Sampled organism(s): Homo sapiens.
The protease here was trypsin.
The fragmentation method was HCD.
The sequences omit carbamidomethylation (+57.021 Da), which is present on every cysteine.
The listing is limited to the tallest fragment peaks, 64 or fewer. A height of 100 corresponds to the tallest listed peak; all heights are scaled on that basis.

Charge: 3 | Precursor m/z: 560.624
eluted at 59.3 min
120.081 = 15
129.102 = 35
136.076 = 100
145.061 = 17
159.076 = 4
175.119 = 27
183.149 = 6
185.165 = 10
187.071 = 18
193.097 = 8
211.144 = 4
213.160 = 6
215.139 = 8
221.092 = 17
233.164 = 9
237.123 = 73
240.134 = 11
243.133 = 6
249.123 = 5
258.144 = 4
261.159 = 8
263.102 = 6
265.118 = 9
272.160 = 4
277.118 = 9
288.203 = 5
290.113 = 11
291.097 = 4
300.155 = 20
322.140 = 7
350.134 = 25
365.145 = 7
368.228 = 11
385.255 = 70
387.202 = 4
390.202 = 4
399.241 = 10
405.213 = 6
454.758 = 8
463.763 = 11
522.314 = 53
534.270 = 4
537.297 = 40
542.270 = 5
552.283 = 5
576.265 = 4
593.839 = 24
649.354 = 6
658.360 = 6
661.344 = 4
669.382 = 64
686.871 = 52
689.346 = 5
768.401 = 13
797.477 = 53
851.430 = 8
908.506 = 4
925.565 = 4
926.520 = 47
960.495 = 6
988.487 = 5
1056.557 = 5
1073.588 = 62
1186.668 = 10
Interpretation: [+43.0058]-TYGEIFEKFHPIR
Conf.: firm, 99%
Intensity explained: 83%
Protein: NADH dehydrogenase [ubiquinone] 1 subunit C2 (NDUFC2, O95298)
Location: 107-119
Taxon: Homo sapiens
Observed mass: 1678.850 Da
Residues whose order the peaks leave open: none
Peaks accounted for: [(175.119, "y1"), (288.203, "y2"), (385.255, "y3"), (522.314, "y4"), (669.382, "y5"), (797.477, "y6"), (399.241, "y6++"), (926.520, "y7"), (463.763, "y7++"), (1073.588, "y8"), (537.297, "y8++"), (1186.668, "y9"), (593.839, "y9++"), (658.360, "y10++"), (686.871, "y11++"), (768.401, "y12++"), (145.061, "b1"), (365.145, "b3"), (368.228, "y3-NH3"), (908.506, "y7-H2O"), (454.758, "y7-H2O++"), (1056.557, "y8-NH3"), (649.354, "y10-H2O++"), (290.113, "b2-H2O"), (159.076, "int. GE-CO"), (183.149, "int. PI-CO"), (187.071, "int. GE"), (193.097, "int. YG-CO"), (211.144, "int. PI"), (215.139, "int. EI-CO"), (221.092, "int. YG"), (233.164, "int. IF-CO"), (240.134, "int. EK-H2O"), (243.133, "int. EI"), (249.123, "int. FE-CO"), (258.144, "int. EK"), (261.159, "int. IF"), (277.118, "int. FE"), (300.155, "int. GEI"), (350.134, "int. YGE"), (387.202, "int. FEK-H2O"), (390.202, "int. EIF"), (405.213, "int. FEK"), (542.270, "int. EKFH"), (552.283, "int. FEKF"), (120.081, "imm. F"), (136.076, "imm. Y")]